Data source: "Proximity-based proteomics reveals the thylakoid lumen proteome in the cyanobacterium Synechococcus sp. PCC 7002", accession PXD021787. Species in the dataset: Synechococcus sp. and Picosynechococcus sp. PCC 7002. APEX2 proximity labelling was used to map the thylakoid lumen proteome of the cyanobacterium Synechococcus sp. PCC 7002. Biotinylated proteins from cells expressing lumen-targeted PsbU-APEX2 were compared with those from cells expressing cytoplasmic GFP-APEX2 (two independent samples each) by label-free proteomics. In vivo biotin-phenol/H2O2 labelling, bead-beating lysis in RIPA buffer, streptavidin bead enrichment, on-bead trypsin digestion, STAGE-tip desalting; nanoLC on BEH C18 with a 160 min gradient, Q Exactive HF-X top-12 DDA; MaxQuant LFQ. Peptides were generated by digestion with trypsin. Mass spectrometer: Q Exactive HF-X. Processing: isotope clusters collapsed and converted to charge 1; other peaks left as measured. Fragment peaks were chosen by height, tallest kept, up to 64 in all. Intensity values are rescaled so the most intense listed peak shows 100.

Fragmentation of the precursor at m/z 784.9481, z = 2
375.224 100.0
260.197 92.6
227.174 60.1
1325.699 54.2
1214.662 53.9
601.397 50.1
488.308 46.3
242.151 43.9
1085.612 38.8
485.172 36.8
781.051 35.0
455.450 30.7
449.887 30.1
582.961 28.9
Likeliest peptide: LIQEENIQIIDLK [secure, 99%]
Formula: C70H121N17O23
Precursor error: -0.3 ppm
Explained intensity: 77%
Bonds covered: 7 of 12
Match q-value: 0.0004
Protein: Glutamine synthetase (glnA, P28605)
Residues: 11-23
Observed mass: 1567.882 Da
Order not fixed by the main ion series: E5-Q8, L12-K13
Ion assignments:
375.224 100.0 (y3)
260.197 92.6 (y2)
227.174 60.1 (b2)
1325.699 54.2 (y11-NH3)
1214.662 53.9 (y10)
601.397 50.1 (y5)
488.308 46.3 (y4)
242.151 43.9 (IQ internal)
1085.612 38.8 (y9)
485.172 36.8 (unknown)
781.051 35.0 (unknown)
455.450 30.7 (unknown)
449.887 30.1 (unknown)
582.961 28.9 (unknown)